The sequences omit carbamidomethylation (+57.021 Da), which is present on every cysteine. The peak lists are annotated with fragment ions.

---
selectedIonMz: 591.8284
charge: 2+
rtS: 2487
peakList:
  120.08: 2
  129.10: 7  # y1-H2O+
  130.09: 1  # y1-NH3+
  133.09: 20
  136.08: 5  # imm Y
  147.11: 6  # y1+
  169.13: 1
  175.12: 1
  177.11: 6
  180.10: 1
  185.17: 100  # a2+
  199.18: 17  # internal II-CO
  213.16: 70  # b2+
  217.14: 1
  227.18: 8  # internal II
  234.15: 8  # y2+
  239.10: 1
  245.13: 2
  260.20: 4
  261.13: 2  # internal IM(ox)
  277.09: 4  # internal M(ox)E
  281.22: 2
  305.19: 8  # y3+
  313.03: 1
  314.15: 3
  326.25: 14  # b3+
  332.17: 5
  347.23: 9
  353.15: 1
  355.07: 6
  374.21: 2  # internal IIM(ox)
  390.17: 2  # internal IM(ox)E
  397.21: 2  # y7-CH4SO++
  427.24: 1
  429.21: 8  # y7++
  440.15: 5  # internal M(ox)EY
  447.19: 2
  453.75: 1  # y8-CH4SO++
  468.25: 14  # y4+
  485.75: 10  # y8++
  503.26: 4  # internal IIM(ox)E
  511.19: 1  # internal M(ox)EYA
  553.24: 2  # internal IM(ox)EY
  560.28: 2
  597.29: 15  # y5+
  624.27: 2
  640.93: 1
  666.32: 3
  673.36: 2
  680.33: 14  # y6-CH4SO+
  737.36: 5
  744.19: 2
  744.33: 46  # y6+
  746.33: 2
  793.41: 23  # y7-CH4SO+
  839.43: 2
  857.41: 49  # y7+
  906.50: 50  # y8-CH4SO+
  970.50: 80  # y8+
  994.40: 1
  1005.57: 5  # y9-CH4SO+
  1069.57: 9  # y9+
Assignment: IVIIM(ox)EYASK (0.99)
Molecular formula: C54H91N11O16S
Mass error: +4.8 ppm
Share of listed intensity explained: 86%
Bond coverage: 9 of 9
Measured neutral mass: 1181.642 Da
Residues the ladder does not order: none

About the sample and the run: The sample was taken from Homo sapiens. Enzyme: trypsin. Fragmentation: HCD.